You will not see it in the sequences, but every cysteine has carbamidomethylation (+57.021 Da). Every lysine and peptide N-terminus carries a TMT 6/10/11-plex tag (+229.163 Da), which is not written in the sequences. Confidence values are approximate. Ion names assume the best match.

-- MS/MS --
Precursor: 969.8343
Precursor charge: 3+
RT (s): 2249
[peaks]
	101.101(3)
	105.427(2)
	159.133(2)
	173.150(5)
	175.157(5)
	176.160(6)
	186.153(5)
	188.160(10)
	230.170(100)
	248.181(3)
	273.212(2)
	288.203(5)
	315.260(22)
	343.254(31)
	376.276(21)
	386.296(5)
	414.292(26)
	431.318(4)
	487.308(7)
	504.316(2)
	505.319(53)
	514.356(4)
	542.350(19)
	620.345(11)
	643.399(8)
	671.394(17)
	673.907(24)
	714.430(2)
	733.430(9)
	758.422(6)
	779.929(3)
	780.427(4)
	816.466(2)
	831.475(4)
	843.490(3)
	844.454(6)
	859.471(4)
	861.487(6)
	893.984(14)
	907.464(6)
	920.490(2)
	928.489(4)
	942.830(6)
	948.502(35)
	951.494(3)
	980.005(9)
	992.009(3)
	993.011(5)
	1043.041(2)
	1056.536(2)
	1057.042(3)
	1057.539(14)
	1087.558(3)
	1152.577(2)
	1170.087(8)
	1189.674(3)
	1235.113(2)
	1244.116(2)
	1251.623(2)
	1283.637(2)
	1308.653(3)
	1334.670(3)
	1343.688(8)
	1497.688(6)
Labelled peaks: 376.28 [y1 +K] | 505.32 [y2 +E] | 620.35 [y3 +D] | 733.43 [y4 +L] | 861.49 [y5 +Q] | 673.91 [y7++ +KQ] | 779.93 [y9++ +N(-17.03)D] | 844.45 [y10++ +E] | 893.98 [y11++ +V] | 951.49 [y12++ +D] | 343.25 [b1 +L] | 414.29 [b2 +A] | 542.35 [b3 +Q] | 671.39 [b4 +E] | 758.42 [b5 +S] | 859.47 [b6 +T] | 487.31 [y2-H2O] | 1057.54 [b8-CH4SO] | 1497.69 [b12-CH4SO] | 315.26 [a1] | 386.30 [a2] | 514.36 [a3] | 643.40 [a4] | 831.48 [a6] | 948.50 [parent-CH4SO+++] | 230.17 [tag ion] | 780.43 [y9++ isotope]
Best candidate: LAQESTM(+15.99)DVEN(-17.03)DKQQLDEK (prob. 70%)
Precursor neutral mass: 2906.481 Da

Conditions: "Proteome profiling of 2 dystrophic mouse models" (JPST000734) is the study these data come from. The sample was taken from Mus musculus. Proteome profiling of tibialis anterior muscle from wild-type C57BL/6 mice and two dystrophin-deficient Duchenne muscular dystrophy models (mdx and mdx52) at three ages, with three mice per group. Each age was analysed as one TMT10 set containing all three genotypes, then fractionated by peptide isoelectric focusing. The digesting enzyme was trypsin. The instrument in this experiment was Q Exactive; ions were fragmented by HCD.